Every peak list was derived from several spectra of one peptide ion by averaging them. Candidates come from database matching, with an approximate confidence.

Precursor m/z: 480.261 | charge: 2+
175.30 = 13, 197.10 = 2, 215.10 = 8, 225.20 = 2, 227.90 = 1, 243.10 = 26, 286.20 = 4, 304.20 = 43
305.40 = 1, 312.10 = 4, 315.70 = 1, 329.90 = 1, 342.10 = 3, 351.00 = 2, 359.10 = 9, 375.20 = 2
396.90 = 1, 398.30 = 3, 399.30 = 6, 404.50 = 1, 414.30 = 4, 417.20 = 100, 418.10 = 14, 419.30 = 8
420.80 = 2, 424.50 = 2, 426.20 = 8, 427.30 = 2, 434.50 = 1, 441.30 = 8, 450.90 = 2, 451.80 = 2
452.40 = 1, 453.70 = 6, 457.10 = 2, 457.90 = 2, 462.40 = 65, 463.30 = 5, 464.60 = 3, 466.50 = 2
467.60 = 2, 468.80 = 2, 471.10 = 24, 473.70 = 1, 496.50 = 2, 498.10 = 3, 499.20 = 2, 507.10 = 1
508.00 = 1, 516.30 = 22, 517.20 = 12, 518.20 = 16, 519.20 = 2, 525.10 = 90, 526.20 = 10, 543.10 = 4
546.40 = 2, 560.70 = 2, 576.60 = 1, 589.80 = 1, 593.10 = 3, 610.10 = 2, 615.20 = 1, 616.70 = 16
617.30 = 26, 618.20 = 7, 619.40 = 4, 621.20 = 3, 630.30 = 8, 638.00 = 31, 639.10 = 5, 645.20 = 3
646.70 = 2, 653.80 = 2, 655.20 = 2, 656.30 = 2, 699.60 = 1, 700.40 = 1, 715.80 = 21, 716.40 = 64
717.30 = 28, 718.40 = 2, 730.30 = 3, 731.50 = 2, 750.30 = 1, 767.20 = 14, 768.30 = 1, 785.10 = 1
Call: ELSNVIER [confident]
Modified residues: none
Theoretical neutral mass: 958.5084 Da
Bonds covered: 5 of 7
Protein's organism: Escherichia coli
Assignments: y2 +ER 304.20; y3 +I 417.20; y4 +V 516.30; y5 +N 630.30; y6 2+ +S 359.10; b2 +EL 243.10; y2-H2O 286.20; y3-H2O 399.30; b2-H2O 225.20; b3-H2O 312.10; b4-H2O 426.20; a2 215.10; parent-H2O 2+ 471.10; y3 13C 418.10; b4-H2O 13C 427.30

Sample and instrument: This sample is of Escherichia coli origin. Precursor fragmentation: CID. MS2 resolution: low (0.5 m/z tolerance).